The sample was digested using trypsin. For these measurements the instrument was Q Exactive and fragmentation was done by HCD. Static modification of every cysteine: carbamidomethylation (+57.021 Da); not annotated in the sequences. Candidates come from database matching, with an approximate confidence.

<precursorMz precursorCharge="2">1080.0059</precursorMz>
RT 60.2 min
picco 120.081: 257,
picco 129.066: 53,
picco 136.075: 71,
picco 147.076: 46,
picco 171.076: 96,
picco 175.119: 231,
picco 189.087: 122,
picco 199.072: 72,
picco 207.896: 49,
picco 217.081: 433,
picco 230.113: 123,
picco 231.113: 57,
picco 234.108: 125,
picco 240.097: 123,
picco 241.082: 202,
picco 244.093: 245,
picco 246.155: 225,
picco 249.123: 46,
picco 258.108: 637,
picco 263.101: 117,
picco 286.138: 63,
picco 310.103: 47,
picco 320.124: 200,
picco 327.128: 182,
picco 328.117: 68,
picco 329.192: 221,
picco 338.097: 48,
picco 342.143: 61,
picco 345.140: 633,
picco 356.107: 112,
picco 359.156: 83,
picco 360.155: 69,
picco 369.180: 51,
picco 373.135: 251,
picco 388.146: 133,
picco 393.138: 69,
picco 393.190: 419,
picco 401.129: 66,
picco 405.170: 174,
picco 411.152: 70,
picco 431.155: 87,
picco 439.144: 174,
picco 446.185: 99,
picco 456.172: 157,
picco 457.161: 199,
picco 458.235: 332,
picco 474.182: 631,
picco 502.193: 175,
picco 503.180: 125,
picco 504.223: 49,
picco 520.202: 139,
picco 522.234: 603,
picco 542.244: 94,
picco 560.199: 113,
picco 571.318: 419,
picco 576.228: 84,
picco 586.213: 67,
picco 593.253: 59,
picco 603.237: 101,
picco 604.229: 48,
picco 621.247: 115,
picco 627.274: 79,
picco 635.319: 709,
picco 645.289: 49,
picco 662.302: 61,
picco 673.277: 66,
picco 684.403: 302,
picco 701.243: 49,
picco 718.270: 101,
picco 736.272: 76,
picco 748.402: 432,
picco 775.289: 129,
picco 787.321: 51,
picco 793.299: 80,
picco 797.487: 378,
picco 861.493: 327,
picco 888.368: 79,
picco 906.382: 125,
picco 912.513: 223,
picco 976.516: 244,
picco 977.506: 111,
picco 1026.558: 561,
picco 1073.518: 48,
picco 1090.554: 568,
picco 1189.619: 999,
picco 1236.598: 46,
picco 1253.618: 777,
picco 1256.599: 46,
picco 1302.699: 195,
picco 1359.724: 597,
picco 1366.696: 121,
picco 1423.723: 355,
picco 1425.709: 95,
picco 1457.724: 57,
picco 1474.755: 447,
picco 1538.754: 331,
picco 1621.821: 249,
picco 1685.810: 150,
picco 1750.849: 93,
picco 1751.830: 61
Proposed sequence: TDQEFDGLYNDLLLEM[Oxidation]AR [0.99]
Calculated mass: 2157.9889 Da
Share of listed intensity explained: 80%
Cleavages seen: 15 of 17
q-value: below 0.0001
Observed mass: 2157.997 Da
Order not fixed by the main ion series: T1-D2, D11-L12
Peaks accounted for: 120.081 -> immonium F; 136.075 -> immonium Y; 175.119 -> y1; 189.087 -> a2; 199.072 -> b2-H2O; 217.081 -> b2; 230.113 -> internal QE-CO; 240.097 -> internal QE-H2O; 244.093 -> internal DQ; 246.155 -> y2; 258.108 -> internal QE; 263.101 -> internal FD; 286.138 -> internal DGL; 320.124 -> internal FDG; 327.128 -> b3-H2O; 328.117 -> b3-NH3; 329.192 -> y3-CH4SO; 345.140 -> b3; 373.135 -> internal DQE; 393.138 -> internal YND; 393.190 -> y3; 446.185 -> a4; 456.172 -> b4-H2O; 458.235 -> y4-CH4SO; 474.182 -> b4; 504.223 -> y4-H2O; 520.202 -> internal DQEF; 522.234 -> y4; 571.318 -> y5-CH4SO; 593.253 -> a5; 603.237 -> b5-H2O; 604.229 -> b5-NH3; 621.247 -> b5; 635.319 -> y5; 684.403 -> y6-CH4SO; 718.270 -> b6-H2O; 736.272 -> b6; 748.402 -> y6; 775.289 -> b7-H2O; 793.299 -> b7; 797.487 -> y7-CH4SO; 888.368 -> b8-H2O; 906.382 -> b8; 912.513 -> y8-CH4SO; 976.516 -> y8; 1026.558 -> y9-CH4SO; 1073.518 -> y9-NH3; 1090.554 -> y9; 1189.619 -> y10-CH4SO; 1236.598 -> y10-NH3; 1253.618 -> y10; 1302.699 -> y11-CH4SO; 1359.724 -> y12-CH4SO; 1366.696 -> y11; 1423.723 -> y12; 1474.755 -> y13-CH4SO; 1538.754 -> y13; 1621.821 -> y14-CH4SO; 1685.810 -> y14